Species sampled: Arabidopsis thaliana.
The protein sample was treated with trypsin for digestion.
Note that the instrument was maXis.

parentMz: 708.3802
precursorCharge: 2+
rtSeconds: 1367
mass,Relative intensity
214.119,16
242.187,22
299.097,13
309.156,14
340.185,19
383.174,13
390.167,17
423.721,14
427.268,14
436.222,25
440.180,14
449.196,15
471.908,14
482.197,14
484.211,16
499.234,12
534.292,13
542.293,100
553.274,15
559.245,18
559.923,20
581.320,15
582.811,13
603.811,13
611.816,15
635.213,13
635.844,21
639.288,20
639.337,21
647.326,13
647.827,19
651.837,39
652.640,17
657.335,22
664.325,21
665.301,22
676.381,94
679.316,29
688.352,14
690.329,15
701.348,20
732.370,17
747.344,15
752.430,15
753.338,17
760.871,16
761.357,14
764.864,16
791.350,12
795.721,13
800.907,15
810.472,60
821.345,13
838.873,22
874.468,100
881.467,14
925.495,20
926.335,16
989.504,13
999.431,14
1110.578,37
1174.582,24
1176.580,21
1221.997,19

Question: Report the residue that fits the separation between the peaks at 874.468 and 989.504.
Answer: Measured gap 115.036 versus residue mass 115.027: a match to aspartate (D).

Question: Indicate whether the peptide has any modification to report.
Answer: Yes. Reportable: oxidation on M10.

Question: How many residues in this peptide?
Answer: 13 amino acid residues.

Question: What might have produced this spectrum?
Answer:
1. LKGQDPLEVM(ox)AAK	0.99

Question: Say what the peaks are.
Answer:
b5	542.293
y8	874.468
precursor-CH4SO++	676.381
y8-CH4SO	810.472
y12++	651.837
y11-CH4SO	1110.578
y4	436.222
y11	1174.582
b2	242.187
y6	664.325
b6	639.337
y9-CH4SO	925.495
int(PLE)	340.185
b7	752.430
b8	881.467
b4	427.268
y9	989.504

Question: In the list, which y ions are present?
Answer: y4, y6, y8, y9, y11 and y12.

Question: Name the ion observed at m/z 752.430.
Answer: The peak at m/z 752.430 belongs to b7, i.e. the first 7 residues (LKGQDPL), charge 1+.

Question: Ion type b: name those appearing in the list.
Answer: b2, b4, b5, b6, b7 and b8.